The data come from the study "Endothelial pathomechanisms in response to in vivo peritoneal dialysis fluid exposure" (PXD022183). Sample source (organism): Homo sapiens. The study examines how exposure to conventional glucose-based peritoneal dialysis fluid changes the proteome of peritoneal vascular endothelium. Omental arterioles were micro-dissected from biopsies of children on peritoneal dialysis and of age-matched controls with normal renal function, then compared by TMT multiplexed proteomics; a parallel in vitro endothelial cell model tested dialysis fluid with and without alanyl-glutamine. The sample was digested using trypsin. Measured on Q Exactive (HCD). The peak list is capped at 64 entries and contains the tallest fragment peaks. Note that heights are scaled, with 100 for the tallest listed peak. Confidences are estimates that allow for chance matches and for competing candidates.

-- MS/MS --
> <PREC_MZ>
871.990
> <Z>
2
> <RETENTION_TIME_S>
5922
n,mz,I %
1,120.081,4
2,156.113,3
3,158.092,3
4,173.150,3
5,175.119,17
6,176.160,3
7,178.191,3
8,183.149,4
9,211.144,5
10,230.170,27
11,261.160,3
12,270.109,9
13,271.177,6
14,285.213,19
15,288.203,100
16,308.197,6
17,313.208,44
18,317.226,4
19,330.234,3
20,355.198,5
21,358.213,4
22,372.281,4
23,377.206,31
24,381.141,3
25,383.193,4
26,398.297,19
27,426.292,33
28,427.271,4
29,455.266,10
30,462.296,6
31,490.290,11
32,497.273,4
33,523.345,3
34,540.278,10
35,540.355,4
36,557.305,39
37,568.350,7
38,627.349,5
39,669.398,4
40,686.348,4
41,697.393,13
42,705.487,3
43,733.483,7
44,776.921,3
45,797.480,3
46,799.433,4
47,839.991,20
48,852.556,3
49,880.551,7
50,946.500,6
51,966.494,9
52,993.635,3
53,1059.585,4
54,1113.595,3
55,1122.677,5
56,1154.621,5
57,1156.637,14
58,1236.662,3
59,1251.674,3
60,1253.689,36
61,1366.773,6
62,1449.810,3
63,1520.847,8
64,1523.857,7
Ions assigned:
175.119	y1
288.203	y2
557.305	y5
686.348	y6
799.433	y7
946.500	y8
1059.585	y9
1156.637	y10
1253.689	y11
627.349	y11(2+)
1366.773	y12
377.206	b1
490.290	b2
797.480	b5
158.092	y1-NH3
271.177	y2-NH3
540.278	y5-NH3
1236.662	y11-NH3
426.292	b2-CH4SO
523.345	b3-CH4SO
733.483	b5-CH4SO
880.551	b6-CH4SO
993.635	b7-CH4SO
1122.677	b8-CH4SO
462.296	a2
839.991	precursor-CH4SO(2+)
183.149	internal LP-CO
211.144	internal LP
261.160	internal LF
270.109	internal PGD
308.197	internal LPP
358.213	internal PLF
383.193	internal PGDL
455.266	internal PPLF
568.350	internal PPLFL
697.393	internal PPLFLE
120.081	imm. F
230.170	intact tag
Putative peptide: [TMT6plex]-M[Oxidation]LPPLFLEPGDLR
Match probability: 99%
Modified residues: a TMT 6/10/11-plex tag on the N-terminus and oxidation on M1
Monoisotopic mass: 1741.9640 Da
From protein: Cytochrome c oxidase subunit 2 (MT-CO2, P00403)
Position in protein: 122-134
Organism: Homo sapiens
Observed mass: 1741.965 Da
Cleavage: one end was not made by the enzyme
Order not fixed by the main ion series: P9-D11